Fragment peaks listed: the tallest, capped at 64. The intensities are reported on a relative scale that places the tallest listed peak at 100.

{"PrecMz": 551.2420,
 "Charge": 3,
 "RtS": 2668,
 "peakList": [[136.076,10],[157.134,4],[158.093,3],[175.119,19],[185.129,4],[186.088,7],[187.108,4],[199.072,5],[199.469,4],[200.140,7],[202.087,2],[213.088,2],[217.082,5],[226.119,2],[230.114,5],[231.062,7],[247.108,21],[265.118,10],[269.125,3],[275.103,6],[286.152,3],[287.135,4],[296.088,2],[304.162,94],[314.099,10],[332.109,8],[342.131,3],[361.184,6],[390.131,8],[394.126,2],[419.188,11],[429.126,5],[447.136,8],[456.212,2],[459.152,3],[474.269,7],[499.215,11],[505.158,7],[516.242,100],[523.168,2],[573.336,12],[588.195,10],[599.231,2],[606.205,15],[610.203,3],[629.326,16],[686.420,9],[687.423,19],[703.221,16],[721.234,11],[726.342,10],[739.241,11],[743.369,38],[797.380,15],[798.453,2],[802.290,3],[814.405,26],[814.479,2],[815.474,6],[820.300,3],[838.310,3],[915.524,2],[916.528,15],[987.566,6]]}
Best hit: EYDDTDVANLPDER - high, 99%
Molecular formula: C68H102N18O30 | Monoisotopic mass: 1650.7009 Da | Mass error: +2.0 ppm | Share of listed intensity explained: 72% | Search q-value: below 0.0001 | Residues whose order the peaks leave open: E1-D4, T5-D6
Peak annotations:
y4+ 516.24
y2+ 304.16
y6+ 743.37
y7+ 814.41
y1+ 175.12
y5+ 629.33
b5-H2O+ 606.21
y7-NH3+ 797.38
b6+ 739.24
y4-NH3+ 499.22
b6-H2O+ 721.23
y3+ 419.19
Y immonium 136.08
a2+ 265.12
y6-NH3+ 726.34
int. DDT-H2O 314.10
b3-H2O+ 390.13
int. DDTD 447.14
int. DDT 332.11
int. AN 186.09
b4-H2O+ 505.16
int. DD 231.06
b2-H2O+ 275.10
int. DT 217.08
int. DT-H2O 199.07
y2-NH3+ 287.14
b7+ 838.31
y2-H2O+ 286.15
b7-H2O+ 820.30
y1-NH3+ 158.09
int. PDE 342.13
int. PD 213.09
int. YDD 394.13
b4+ 523.17
Probable second peptide in the scan: LATQLVLGER [z=2] - b2+ 185.13, y3+ 361.18, y4+ 474.27, y5+ 573.34, y6+ 686.42, y7+ 814.48, y8+ 915.52

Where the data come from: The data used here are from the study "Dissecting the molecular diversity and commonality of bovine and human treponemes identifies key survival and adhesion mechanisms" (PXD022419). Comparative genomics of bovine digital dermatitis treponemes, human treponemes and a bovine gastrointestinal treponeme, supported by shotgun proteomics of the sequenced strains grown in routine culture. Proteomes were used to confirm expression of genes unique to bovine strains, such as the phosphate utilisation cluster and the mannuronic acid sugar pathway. Peptides were generated by digestion with trypsin. Instrument: Q Exactive.